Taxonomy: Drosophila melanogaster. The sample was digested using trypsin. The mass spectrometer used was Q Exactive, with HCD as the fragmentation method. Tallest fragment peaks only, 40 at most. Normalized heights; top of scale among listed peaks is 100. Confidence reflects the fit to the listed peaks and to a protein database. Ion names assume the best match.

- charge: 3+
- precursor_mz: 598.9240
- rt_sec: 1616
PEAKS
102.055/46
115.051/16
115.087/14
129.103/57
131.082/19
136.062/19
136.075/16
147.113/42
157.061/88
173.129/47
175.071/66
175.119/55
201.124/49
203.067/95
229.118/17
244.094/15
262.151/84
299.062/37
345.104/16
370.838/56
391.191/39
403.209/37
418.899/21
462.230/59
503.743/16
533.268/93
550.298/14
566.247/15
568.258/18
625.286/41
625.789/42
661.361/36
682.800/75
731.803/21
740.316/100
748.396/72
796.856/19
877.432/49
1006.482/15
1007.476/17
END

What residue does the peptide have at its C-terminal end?
That is arginine (R).

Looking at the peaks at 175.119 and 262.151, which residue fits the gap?
The gap comes to 87.032. The residue that fits is serine (S), residue mass 87.032.

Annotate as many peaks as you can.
{"y1 +R": 175.12, "y2 +S": 262.15, "y3 +E": 391.19, "y4 +A": 462.23, "y5 +A": 533.27, "y6 +K": 661.36, "y7 +S": 748.40, "y8 +E": 877.43, "y9 +E": 1006.48, "y9++": 503.74, "y10++ +E": 568.26, "y11++ +N": 625.29, "y12++ +D": 682.80, "y13++ +D": 740.32, "y14++ +L": 796.86, "b2 +SD": 203.07, "y13-NH3++": 731.80, "a2": 175.07, "internal DL-CO": 201.12, "internal DL": 229.12, "internal NE": 244.09, "internal DDN": 345.10, "immonium E": 102.06, "y11++ 13C": 625.79}

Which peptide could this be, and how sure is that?
SDLDDNEEESKAAESR [secure, 99%]

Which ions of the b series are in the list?
b2.

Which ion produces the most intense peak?
The peak at m/z 740.316 is assigned to y13++, which represents the last 13 residues (DDNEEESKAAESR), charge 2+.

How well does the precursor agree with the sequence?
From the calculated m/z, 598.9257, an error of -2.8 ppm follows.

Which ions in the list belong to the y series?
y1, y2, y3, y4, y5, y6, y7, y8, y9, y10, y11, y12, y13 and y14.